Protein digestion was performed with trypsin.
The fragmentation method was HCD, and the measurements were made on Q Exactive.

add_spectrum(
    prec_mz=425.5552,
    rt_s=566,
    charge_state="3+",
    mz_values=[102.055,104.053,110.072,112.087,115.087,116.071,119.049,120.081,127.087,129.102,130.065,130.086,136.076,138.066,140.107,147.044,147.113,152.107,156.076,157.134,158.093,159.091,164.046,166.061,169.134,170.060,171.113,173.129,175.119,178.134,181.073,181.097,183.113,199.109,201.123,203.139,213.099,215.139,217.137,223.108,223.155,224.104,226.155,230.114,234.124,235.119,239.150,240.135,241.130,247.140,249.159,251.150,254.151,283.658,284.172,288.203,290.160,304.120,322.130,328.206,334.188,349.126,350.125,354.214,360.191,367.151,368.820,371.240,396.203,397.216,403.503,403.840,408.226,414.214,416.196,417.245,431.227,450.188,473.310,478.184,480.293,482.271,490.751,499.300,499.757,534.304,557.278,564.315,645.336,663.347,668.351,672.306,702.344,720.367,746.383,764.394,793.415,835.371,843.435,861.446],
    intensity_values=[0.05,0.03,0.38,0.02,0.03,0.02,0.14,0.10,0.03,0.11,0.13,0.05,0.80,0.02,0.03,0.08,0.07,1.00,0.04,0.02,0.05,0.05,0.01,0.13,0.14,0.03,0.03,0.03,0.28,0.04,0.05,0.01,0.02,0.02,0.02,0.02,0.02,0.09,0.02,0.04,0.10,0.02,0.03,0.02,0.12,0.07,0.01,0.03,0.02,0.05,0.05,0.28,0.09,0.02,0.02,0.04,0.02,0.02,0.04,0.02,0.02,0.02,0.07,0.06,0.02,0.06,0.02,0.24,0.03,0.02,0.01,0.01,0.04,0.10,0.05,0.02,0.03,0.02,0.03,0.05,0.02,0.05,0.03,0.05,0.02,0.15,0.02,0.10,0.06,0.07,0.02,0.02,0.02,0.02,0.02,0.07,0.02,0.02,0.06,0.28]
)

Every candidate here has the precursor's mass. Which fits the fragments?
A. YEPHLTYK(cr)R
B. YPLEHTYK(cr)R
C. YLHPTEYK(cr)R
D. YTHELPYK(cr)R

Option C, YLHPTEYK(cr)R. Count of matched b and y ions: 3 for A, 3 for B, 9 for C and 3 for D.

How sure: almost certain
Matched peaks: 175.12 -> y1 | 371.24 -> y2 | 534.30 -> y3 | 663.35 -> y4 | 764.39 -> y5 | 861.45 -> y6 | 431.23 -> y6++ | 499.76 -> y7++ | 414.21 -> b3 | 158.09 -> y1-NH3 | 354.21 -> y2-NH3 | 645.34 -> y4-H2O | 746.38 -> y5-H2O | 843.44 -> y6-H2O | 490.75 -> y7-H2O++ | 396.20 -> b3-H2O | 249.16 -> a2 | 102.06 -> Imm-E | 110.07 -> Imm-H | 112.09 -> Imm-R-NH3 | 136.08 -> Imm-Y